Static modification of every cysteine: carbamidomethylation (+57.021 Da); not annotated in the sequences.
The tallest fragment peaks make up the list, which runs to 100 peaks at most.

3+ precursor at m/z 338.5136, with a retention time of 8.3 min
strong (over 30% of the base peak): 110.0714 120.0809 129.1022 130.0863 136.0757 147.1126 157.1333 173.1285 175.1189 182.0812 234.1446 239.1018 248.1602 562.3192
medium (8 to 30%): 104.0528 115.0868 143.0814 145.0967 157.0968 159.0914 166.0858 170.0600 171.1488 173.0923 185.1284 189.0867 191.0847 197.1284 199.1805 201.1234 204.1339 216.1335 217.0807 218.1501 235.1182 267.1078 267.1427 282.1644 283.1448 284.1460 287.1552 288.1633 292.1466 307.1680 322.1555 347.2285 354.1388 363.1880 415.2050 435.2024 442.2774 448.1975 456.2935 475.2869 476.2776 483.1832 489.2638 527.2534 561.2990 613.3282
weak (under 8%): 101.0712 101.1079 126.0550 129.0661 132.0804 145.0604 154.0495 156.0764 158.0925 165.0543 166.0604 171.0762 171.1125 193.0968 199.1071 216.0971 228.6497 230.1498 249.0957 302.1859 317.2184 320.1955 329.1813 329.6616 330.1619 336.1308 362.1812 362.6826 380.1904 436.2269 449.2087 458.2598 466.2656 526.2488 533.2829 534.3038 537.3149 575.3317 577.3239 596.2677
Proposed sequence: AISEHEISK 0.99
Intensity explained: 31%; Bond coverage: 5 of 8; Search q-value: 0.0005
Peak identities: 101.1079: imm. K; 110.0714: imm. H; 129.1022: y1-H2O; 130.0863: y1-NH3; 147.1126: y1; 157.1333: a2; 185.1284: b2; 216.1335: y2-H2O; 234.1446: y2; 307.1680: y5²⁺; 336.1308: int SEH-H2O; 347.2285: y3; 354.1388: int SEH; 362.1812: int HEI-H2O; 362.6826: y6-H2O²⁺; 380.1904: int HEI; 415.2050: y7²⁺; 458.2598: y4-H2O; 483.1832: int SEHE; 613.3282: y5

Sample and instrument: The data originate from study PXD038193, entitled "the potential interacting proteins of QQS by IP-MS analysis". The sample is from Arabidopsis thaliana. Recorded for this sample: material: anthers; time: flower stage 12-15; genotype: QQS overexpression (35S:QQS-Flag); extract: anti-FLAG immunoprecipitation. The digesting enzyme was trypsin. Acquisition: HCD on LTQ.